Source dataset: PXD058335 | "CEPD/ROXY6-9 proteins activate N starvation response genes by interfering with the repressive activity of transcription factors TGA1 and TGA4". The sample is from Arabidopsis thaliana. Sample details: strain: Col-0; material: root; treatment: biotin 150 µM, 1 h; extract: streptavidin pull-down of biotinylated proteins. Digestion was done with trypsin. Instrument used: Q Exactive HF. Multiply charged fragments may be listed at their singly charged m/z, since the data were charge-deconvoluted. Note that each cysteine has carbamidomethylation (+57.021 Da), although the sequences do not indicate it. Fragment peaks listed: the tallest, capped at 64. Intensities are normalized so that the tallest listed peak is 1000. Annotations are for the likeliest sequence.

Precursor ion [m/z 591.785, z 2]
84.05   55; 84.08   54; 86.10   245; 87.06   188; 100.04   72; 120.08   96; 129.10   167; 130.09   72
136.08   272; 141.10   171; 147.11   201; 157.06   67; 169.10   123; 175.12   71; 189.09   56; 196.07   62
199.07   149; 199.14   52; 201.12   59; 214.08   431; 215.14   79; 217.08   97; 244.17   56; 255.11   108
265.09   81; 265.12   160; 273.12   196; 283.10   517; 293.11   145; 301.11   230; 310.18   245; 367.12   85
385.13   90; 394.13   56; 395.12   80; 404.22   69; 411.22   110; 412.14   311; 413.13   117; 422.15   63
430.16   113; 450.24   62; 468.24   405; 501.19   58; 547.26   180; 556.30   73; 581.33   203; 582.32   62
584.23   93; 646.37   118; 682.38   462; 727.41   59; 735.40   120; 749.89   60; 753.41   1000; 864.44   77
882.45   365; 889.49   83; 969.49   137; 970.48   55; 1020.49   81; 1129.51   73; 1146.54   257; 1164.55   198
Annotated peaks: 84.05 = Imm-E-H2O | 84.08 = Imm-K-NH3 | 86.10 = Imm-L/I | 87.06 = Imm-N | 100.04 = b1 | 129.10 = y1-H2O | 130.09 = y1-NH3 | 136.08 = Imm-Y | 147.11 = y1 | 189.09 = int(SE-CO) | 196.07 = b2-H2O | 199.07 = int(SE-H2O) | 214.08 = b2 | 215.14 = int(TL) | 217.08 = int(SE) | 265.12 = int(TY) | 273.12 = a3 | 283.10 = b3-H2O | 301.11 = b3 | 310.18 = y2 | 411.22 = y3 | 412.14 = b4-H2O | 413.13 = b4-NH3 | 430.16 = b4 | 450.24 = y4-H2O | 468.24 = y4 | 501.19 = b5 | 581.33 = y5 | 584.23 = b6-H2O | 682.38 = y6 | 735.40 = y7-H2O | 753.41 = y7 | 864.44 = y8-H2O | 882.45 = y8 | 969.49 = y9
Proposed peptide: [+27.9949]-ANSEATLGTYK
Estimated probability: 90%
Other candidates: n/a
Modified residues: formylation on the N-terminus
Chemical formula: C50H79N13O20
Calculated mass: 1181.5564 Da
Matched intensity: 72%
Backbone bonds with an ion: 10 of 10
Stretches of unproven order: none